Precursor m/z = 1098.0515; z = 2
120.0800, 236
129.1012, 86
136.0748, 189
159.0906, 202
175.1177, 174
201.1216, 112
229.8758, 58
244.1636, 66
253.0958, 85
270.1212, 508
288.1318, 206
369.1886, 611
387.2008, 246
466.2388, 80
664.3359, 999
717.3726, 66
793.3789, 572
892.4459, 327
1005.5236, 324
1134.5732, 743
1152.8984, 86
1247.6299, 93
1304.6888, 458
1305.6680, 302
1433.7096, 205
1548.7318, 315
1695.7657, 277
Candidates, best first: {"WTVLFDEGIELVEPTYQR": "99%"}
PTMs: none | Formula: C102H151N23O31 | Error: -2.8 ppm | Intensity explained: 85% | Cleavages seen: 12 of 17 | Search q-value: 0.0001 | Taxon: Vibrio cholerae | Neutral mass: 2194.088 Da | Order taken from the database: W1-T2, L4-F5, G8-I9, P14-T15, Y16-Q17
Annotation: 664.34 is y(5), 1134.57 is y(9), 369.19 is b(3)-H2O, 793.38 is y(6), 270.12 is b(2)-H2O, 1304.69 is y(11), 892.45 is y(7), 1005.52 is y(8), 1548.73 is y(13), 387.20 is b(3), 120.08 is imm. F, 288.13 is b(2), 1433.71 is y(12), 159.09 is imm. W, 136.07 is imm. Y, 175.12 is y(1), 201.12 is int. TV, 466.24 is y(3)

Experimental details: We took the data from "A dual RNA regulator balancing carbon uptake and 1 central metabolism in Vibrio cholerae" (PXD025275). Sample organism: Vibrio cholerae O1 biovar El Tor str. N16961. Recorded for this sample: material: cell lysate immunoprecipitate; genotype: wild type with SPA-tagged vcdP over-expression plasmid; treatment: anti-FLAG pull-down; medium: LB; time: mid-log phase. The proteins had been digested by trypsin. Tandem mass spectra were obtained on Q Exactive Plus by means of HCD fragmentation.